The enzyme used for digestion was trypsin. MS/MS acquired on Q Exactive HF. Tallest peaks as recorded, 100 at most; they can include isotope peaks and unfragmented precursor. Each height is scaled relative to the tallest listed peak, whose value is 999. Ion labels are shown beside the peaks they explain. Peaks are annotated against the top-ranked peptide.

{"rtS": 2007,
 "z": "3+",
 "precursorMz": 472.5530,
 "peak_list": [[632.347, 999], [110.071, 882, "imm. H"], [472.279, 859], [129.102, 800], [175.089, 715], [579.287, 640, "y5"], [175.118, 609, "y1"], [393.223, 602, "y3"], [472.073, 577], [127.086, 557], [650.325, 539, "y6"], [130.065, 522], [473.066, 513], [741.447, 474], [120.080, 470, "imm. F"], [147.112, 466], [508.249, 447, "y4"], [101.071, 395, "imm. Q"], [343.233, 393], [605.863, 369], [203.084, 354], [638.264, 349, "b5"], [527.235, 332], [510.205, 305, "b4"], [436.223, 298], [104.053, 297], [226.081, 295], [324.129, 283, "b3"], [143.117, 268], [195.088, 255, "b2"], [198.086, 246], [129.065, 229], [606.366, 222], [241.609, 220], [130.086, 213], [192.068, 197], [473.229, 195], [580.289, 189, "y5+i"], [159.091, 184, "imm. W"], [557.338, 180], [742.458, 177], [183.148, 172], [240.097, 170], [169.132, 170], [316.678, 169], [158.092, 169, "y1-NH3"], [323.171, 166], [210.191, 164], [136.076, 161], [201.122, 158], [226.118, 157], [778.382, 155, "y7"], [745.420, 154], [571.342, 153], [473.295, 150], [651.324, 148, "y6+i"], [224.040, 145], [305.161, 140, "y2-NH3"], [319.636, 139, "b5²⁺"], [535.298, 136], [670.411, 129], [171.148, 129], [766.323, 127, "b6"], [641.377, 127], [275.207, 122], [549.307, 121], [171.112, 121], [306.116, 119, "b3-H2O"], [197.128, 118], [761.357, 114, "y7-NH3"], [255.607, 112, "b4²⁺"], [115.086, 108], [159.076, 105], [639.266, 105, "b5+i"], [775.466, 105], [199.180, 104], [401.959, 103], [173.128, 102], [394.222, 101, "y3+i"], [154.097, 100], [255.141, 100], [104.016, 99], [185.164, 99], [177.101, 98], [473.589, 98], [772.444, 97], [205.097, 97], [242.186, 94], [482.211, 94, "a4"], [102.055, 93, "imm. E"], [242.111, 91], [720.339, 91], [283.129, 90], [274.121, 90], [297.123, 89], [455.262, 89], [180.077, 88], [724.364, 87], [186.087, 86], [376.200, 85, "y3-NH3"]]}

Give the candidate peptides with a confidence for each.
HGEWQQAADAFR
Conf.: firm, 99%
Could also be: none
Likely co-fragmented peptide: AMAVLDPVK, charge 2, m/z 472.27; its peaks: y1 147.112, b2 203.084, b3 274.121, y3 343.233, y5 571.342, y6 670.411, y7 741.447